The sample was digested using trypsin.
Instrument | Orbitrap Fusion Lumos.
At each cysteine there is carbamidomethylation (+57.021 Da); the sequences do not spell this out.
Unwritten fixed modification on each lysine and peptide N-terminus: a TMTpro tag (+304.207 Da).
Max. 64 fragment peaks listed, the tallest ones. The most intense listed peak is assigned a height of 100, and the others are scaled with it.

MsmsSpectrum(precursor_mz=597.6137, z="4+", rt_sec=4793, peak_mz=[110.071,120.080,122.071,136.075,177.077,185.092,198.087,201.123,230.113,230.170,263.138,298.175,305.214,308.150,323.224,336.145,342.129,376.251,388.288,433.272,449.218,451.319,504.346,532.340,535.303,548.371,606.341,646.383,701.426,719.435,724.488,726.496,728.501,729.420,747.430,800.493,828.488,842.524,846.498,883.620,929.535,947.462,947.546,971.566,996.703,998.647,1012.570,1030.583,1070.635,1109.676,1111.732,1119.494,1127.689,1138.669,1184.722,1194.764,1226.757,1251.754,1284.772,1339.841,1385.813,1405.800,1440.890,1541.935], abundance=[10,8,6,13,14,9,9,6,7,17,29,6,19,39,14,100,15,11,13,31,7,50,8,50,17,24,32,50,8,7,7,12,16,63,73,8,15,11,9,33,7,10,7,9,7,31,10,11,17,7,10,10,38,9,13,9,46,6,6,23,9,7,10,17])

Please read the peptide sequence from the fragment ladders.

For precursor m/z 597.6137 and charge 4+: neutral mass 2386.426 Da.

The y series goes from the C-terminus, and its starting value is water plus a proton (19.018):
y1 451.319: +432.301 = K(+304.21)
y2 883.620: +432.301 = K(+304.21)
y3 998.647: +115.027 = a gap consistent with D
y4 1127.689: +129.042 = E
y5 1226.757: +99.068 = V
y6 1339.841: +113.084 = L/I
y7 1440.890: +101.049 = T
y8 1541.935: +101.045 = T
Difference between MH+ and the last y ion: 845.50 = a stretch that the mass alone does not identify

b ladder, starting at 1.007 for a proton, read from the N-terminus:
b1 376.251: +375.244 = A with the terminal +304.21
b2 433.272: +57.021 = G
b3 532.340: +99.068 = V
b4 646.383: +114.043 = N
b5 747.430: +101.047 = T
b6 846.498: +99.068 = V
b7 947.546: +101.048 = T

These singly charged ions give only part of the sequence: AGVNTVTTLVE<115.027>KK. Leu and Ile weigh the same, so both are written L.

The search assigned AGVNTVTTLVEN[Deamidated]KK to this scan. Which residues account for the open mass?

Gap 115.027 -> N[Deamidated] (115.027)
The peptide's calculated mass is 2386.425 Da.

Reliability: 99%
Ion assignments:
- y1+, 451.319
- y2+, 883.620
- y3+, 998.647
- y4+, 1127.689
- y5+, 1226.757
- y6+, 1339.841
- y7+, 1440.890
- y8+, 1541.935
- b1+, 376.251
- b2+, 433.272
- b3+, 532.340
- b4+, 646.383
- b5+, 747.430
- b6+, 846.498
- b7+, 947.546
- y4-H2O+, 1109.676
- b5-H2O+, 729.420
- b6-H2O+, 828.488
- b7-H2O+, 929.535
- b8-H2O+, 1030.583
- a3+, 504.346
- a5+, 719.435
- internal-TV, 201.123
- cleaved tag, 305.214